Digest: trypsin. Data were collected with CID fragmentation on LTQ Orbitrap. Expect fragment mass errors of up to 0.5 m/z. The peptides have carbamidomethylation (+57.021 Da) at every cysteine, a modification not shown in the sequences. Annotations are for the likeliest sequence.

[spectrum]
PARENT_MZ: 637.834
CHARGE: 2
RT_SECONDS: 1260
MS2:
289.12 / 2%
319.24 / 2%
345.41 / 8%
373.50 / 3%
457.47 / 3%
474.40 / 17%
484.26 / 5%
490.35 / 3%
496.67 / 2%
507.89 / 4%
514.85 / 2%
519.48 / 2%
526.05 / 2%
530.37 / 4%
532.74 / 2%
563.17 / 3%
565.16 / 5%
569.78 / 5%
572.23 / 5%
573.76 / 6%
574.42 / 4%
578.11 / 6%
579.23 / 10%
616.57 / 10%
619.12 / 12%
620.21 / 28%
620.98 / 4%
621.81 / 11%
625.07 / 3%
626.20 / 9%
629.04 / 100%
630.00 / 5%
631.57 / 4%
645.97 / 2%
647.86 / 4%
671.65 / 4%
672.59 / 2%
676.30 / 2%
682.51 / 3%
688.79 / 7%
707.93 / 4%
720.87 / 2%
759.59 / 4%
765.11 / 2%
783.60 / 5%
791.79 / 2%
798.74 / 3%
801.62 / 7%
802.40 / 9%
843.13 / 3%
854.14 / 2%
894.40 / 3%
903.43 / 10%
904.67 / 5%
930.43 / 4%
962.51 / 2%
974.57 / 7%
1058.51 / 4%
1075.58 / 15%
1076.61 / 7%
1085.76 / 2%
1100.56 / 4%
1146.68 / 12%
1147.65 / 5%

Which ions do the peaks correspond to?
y3 +AVR 345.41, y4 +E 474.40, y7 +NVD 802.40, y8 +T 903.43, y9 +A 974.57, y10 +T 1075.58, y11 +A 1146.68, b8 801.62, b9 +E 930.43, b11 +AV 1100.56, y10-NH3 1058.51, b8-H2O 783.60, precursor-H2O^2 629.04, y10 M+1 1076.61, y11 M+1 1147.65

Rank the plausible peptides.
KATATNVDEAVR 99%

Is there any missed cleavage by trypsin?
1, namely after K1.